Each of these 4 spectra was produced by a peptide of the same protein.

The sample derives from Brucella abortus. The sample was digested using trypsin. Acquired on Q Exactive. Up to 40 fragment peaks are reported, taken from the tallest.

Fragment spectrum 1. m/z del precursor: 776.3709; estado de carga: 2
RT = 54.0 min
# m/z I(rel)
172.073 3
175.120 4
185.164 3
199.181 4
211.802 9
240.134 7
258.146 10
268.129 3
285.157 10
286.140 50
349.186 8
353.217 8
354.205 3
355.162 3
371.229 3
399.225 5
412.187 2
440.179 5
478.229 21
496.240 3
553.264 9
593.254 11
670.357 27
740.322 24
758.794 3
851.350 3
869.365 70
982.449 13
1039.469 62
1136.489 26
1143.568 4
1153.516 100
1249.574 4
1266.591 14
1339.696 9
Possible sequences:
  GDIINGIEFDESSR, probability 99%
Marked peaks: 172.073 NG internal | 175.120 y1 | 258.146 a3 | 268.129 b3-H2O | 285.157 ING internal | 286.140 b3 | 349.186 y3 | 371.229 a4 | 399.225 b4 | 478.229 y4 | 496.240 b5-NH3 | 553.264 b6-NH3 | 593.254 y5 | 740.322 y6 | 851.350 y7-H2O | 869.365 y7 | 982.449 y8 | 1039.469 y9 | 1136.489 y10-NH3 | 1153.516 y10 | 1249.574 y11-NH3 | 1266.591 y11

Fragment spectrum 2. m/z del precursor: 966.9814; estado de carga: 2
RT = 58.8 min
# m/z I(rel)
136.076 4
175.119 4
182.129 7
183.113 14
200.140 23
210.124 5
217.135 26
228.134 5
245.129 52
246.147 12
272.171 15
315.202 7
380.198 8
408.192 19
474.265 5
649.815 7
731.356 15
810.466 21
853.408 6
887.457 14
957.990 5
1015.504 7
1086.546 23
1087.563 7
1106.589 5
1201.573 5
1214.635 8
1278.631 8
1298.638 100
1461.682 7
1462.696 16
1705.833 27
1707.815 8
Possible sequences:
  QVPFYPDAQALNDVEAR, probability 99%
Marked peaks: 136.076 Imm-Y | 175.119 y1 | 200.140 a2 | 210.124 b2-H2O | 228.134 b2 | 245.129 PF internal | 408.192 PFY internal | 474.265 y4 | 649.815 y12 2+ | 731.356 y13 2+ | 853.408 y15 2+ | 887.457 y8 | 957.990 precursor-H2O 2+ | 1015.504 y9 | 1086.546 y10 | 1201.573 y11 | 1298.638 y12 | 1461.682 y13 | 1705.833 y15

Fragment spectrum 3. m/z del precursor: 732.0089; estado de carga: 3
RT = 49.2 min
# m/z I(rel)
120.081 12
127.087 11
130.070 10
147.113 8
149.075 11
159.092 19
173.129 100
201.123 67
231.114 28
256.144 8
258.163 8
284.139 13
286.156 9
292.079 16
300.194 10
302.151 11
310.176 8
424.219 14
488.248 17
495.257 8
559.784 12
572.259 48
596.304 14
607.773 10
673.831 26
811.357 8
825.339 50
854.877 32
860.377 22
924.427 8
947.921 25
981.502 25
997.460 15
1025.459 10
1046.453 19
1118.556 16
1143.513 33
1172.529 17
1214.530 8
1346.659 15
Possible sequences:
  TVVWSC(cam)DPMHGNTITAGGYK, probability 99%
Marked peaks: 147.113 y1 | 159.092 Imm-W | 173.129 a2 | 201.123 b2 | 286.156 VW internal | 300.194 b3 | 310.176 y2 | 424.219 y4 | 495.257 y5 | 559.784 y11 2+ | 596.304 y6 | 673.831 y13 2+ | 811.357 y15 2+ | 854.877 y16 2+ | 947.921 y17 2+ | 981.502 y10 | 997.460 y18 2+ | 1118.556 y11 | 1346.659 y13
Probably mixed in: FTAPWENEPTDR, charge 2, m/z 731.84; its peaks: 488.248 y4 | 860.377 y7 | 1046.453 y8 | 1143.513 y9

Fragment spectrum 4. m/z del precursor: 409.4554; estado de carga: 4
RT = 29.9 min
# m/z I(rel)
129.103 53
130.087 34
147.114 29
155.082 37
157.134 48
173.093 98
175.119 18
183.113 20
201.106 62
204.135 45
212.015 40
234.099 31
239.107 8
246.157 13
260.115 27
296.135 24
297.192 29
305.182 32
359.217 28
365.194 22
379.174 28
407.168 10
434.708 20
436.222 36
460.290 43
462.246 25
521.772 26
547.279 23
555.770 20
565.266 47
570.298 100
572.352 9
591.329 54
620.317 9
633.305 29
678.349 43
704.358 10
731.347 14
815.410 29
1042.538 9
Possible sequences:
  AEGTHPGGIHIEMTGK, probability 99%
Marked peaks: 129.103 y1-H2O | 130.087 y1-NH3 | 147.114 y1 | 155.082 PG internal | 173.093 a2 | 204.135 y2 | 296.135 GTH internal | 305.182 y3 | 365.194 GGIH internal | 436.222 y4 | 462.246 PGGIH internal | 521.772 y10 2+ | 565.266 y5 | 570.298 y11 2+ | 678.349 y6 | 815.410 y7 | 1042.538 y10

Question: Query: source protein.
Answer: Phospho-2-dehydro-3-deoxyheptonate aldolase (dhs, Q57DB6).

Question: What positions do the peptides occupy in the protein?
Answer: QVPFYPDAQALNDVEAR (17-33), GDIINGIEFDESSR (134-147), TVVWSCDPMHGNTITAGGYK (345-364), AEGTHPGGIHIEMTGK (384-399).

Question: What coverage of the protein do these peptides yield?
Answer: They account for 67 of the protein's 459 residues (15%).